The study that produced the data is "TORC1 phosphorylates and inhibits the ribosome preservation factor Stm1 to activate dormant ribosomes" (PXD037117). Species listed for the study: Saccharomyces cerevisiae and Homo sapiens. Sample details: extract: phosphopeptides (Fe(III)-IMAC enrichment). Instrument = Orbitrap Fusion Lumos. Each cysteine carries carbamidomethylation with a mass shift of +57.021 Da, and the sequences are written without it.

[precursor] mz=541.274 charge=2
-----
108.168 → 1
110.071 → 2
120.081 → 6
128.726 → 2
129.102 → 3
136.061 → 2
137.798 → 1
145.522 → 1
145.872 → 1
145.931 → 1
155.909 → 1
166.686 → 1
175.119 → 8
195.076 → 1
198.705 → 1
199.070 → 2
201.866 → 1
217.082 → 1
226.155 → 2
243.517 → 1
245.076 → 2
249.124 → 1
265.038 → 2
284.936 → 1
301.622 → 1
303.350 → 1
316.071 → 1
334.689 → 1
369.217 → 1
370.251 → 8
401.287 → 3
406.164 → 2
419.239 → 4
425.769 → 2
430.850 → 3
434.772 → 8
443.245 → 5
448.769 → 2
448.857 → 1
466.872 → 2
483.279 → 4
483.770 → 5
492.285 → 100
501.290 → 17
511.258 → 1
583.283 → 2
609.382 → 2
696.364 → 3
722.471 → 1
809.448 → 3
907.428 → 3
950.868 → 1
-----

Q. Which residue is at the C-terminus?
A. It is arginine (R).

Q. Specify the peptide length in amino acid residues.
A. It has 8 residues.

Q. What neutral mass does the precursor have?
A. Multiplying (m/z − 1.00728) by 2 gives a neutral mass of 1080.533 Da.

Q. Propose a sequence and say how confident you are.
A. {"DEIRS(+79.97)LLR": "99%"}

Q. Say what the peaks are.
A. 175.119 = y1, 217.082 = a2, 245.076 = b2, 249.124 = b4-NH3²⁺, 370.251 = y6-H3PO4²⁺, 401.287 = y3, 419.239 = y6²⁺, 434.772 = y7-H3PO4²⁺, 492.285 = p-H3PO4²⁺, 583.283 = b5-H3PO4, 696.364 = b6-H3PO4, 809.448 = b7-H3PO4, 907.428 = b7